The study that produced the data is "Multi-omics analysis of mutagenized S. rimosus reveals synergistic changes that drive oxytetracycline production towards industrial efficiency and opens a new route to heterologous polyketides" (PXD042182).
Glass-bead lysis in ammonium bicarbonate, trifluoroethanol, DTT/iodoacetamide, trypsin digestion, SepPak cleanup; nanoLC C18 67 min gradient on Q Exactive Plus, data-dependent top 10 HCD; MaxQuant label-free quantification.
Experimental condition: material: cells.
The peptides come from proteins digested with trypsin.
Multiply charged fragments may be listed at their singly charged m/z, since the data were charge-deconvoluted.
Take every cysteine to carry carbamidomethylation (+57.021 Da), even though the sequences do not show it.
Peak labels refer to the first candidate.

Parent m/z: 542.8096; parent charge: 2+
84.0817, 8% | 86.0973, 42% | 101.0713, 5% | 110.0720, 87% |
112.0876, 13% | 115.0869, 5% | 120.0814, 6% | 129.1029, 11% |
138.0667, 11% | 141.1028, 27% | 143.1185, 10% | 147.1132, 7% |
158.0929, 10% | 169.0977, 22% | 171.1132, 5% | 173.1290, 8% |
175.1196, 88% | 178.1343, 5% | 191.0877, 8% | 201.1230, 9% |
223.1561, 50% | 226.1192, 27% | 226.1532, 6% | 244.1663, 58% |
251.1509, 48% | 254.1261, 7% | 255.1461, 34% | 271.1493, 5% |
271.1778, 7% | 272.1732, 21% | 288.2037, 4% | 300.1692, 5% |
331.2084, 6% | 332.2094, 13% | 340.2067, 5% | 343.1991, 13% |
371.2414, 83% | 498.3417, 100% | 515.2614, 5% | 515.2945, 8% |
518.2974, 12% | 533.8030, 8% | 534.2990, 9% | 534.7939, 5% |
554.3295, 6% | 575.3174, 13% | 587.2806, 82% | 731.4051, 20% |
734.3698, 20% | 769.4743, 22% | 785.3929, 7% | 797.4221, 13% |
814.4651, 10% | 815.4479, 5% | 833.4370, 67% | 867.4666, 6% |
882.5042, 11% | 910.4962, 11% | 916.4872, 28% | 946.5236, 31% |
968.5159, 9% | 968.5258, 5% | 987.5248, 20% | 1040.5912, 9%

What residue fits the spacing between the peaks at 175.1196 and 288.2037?
For a gap of 113.0841, the match is leucine or isoleucine (L/I), with residue mass 113.0841.

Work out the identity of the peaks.
498.3417 y4
175.1196 y1
587.2806 b5
86.0973 imm L/I
769.4743 y6
112.0876 imm R-NH3
797.4221 b7
882.5042 a8
910.4962 b8
158.0929 y1-NH3
534.2990 precursor-NH3++
968.5159 y8-NH3
201.1230 b2
173.1290 a2
533.8030 precursor-H2O++
271.1778 y2-NH3
867.4666 y7-NH3
288.2037 y2

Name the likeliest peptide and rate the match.
VTDRDPLLR
Reliability: confident